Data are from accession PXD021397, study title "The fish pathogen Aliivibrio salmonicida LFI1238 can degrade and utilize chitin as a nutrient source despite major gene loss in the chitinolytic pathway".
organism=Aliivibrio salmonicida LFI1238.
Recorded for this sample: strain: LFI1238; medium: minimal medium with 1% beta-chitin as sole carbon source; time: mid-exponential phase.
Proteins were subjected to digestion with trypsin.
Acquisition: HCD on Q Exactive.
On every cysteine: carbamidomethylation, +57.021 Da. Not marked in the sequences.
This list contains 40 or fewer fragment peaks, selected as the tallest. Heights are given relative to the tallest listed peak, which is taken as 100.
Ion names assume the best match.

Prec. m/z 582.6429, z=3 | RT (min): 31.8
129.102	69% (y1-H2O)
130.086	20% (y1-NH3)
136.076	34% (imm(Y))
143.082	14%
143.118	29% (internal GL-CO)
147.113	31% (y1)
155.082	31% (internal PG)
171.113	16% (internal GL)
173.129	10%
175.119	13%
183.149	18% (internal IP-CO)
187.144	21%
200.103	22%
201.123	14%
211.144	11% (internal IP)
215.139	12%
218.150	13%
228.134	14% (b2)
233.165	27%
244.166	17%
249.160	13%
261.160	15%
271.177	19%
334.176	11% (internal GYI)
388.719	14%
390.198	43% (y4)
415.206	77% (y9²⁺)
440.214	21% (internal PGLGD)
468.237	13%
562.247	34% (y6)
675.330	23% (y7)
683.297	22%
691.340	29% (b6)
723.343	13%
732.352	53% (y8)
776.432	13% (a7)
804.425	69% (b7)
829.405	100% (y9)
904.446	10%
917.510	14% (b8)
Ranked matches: {"LNDKGYIIPGLGDAGDK": "almost certain"}
Theoretical neutral mass: 1744.8996 Da
Precursor error: +4.2 ppm
Matched intensity: 73%
From protein: Uracil phosphoribosyltransferase (upp, B6EJU2)
Organism: Aliivibrio salmonicida
Stretches of unproven order: L1-N2, D3-Y6, G12-D13, A14-D16